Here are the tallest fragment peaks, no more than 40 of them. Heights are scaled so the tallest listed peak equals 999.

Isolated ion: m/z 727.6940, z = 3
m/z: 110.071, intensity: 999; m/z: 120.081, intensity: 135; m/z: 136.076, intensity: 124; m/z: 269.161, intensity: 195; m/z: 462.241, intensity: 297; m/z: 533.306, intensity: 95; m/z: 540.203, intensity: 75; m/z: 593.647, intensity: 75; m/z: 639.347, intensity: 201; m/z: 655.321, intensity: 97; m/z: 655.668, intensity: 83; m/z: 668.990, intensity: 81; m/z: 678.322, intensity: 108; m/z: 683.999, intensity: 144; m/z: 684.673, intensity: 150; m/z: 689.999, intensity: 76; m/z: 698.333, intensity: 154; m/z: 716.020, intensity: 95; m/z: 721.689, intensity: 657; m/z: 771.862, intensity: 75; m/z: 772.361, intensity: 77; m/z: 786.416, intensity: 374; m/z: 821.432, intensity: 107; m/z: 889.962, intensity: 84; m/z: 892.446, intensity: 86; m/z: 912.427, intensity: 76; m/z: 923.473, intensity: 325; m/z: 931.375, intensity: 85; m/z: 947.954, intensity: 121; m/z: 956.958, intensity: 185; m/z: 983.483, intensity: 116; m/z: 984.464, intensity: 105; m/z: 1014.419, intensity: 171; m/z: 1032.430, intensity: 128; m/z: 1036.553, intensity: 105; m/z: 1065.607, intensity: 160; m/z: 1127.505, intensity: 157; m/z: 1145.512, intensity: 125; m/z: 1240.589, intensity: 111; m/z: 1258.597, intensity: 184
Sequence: ESGEHYEVTLLHFLQEHL
Reliability: 0.99
Lower-ranked matches: none found
Molecular formula: C99H145N25O31
Calculated mass: 2180.0538 Da
Error: +2.9 ppm
Share of listed intensity explained: 80%
Protein match: Dipeptidyl peptidase 9 (Dpp9, Q8BVG4)
Protein positions: 845-862
Neutral mass: 2180.060 Da
Peaks accounted for: Imm-H at 110.071 | Imm-F at 120.081 | Imm-Y at 136.076 | y2 at 269.161 | y7++ at 462.241 | b5 at 540.203 | y5 at 639.347 | y16+++ at 655.668 | b12++ at 698.333 | p-H2O+++ at 721.689 | b13++ at 771.862 | b13++ isotope at 772.361 | y6 at 786.416 | y13++ at 821.432 | y14++ at 889.962 | b15++ at 892.446 | y7 at 923.473 | b8 at 931.375 | b16-H2O++ at 947.954 | b16++ at 956.958 | b9-H2O at 1014.419 | b9 at 1032.430 | y8 at 1036.553 | b10-H2O at 1127.505 | b10 at 1145.512 | b11-H2O at 1240.589 | b11 at 1258.597

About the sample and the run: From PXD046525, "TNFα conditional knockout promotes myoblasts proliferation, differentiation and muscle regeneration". Biological source: Mus musculus. Conditions of this sample: material: primary myoblasts; genotype: floxed control (Tnf flox); time: 2 days differentiation; extract: cytoplasmic protein fraction. The proteins were cleaved with trypsin. Fragmentation: HCD; instrument: Orbitrap Exploris 480.